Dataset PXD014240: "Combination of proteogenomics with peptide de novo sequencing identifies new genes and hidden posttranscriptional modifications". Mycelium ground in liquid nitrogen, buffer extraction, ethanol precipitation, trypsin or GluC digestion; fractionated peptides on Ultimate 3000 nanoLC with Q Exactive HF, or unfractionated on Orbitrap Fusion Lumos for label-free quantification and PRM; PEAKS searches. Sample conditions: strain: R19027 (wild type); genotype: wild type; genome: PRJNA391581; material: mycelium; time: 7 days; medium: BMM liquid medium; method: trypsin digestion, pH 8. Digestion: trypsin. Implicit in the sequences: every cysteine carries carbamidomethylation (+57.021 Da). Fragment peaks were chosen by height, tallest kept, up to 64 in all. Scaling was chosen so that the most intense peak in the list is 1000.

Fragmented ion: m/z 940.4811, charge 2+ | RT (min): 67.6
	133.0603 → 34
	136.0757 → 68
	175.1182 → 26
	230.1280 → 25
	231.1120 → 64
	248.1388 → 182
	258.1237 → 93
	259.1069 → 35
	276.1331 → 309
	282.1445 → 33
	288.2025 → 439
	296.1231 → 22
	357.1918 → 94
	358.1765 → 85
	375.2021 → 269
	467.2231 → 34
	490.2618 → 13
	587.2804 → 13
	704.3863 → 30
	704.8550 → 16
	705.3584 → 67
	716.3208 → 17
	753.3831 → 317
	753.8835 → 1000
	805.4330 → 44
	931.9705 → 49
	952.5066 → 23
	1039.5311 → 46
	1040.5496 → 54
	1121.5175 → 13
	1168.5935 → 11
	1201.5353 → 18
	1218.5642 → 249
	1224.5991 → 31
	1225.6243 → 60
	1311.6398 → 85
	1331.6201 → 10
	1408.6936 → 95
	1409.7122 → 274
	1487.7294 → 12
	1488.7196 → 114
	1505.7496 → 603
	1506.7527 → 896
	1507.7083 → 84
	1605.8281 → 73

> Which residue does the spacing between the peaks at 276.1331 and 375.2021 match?
The two peaks differ by 99.0690; this matches valine (V), residue mass 99.0684.

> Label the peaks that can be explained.
175.1182 [y1]; 248.1388 [a2]; 258.1237 [b2-H2O]; 259.1069 [b2-NH3]; 276.1331 [b2]; 282.1445 [PPS internal]; 288.2025 [y2]; 357.1918 [b3-H2O]; 358.1765 [b3-NH3]; 375.2021 [b3]; 467.2231 [PPSGQ internal]; 490.2618 [y4]; 704.3863 [y6]; 704.8550 [y13²⁺]; 753.3831 [y14²⁺]; 805.4330 [y7]; 931.9705 [precursor-NH3²⁺]; 952.5066 [y8]; 1039.5311 [y9]; 1224.5991 [y11]; 1311.6398 [y12]; 1408.6936 [y13]; 1487.7294 [y14-H2O]; 1488.7196 [y14-NH3]; 1505.7496 [y14]; 1506.7527 [y14 iso1]

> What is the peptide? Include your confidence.
QFVPPSGQSFTTLSDLR - almost certain

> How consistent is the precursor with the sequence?
Calculation gives m/z 940.4811, hence an error of 0.0 ppm.

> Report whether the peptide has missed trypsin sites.
Zero missed sites.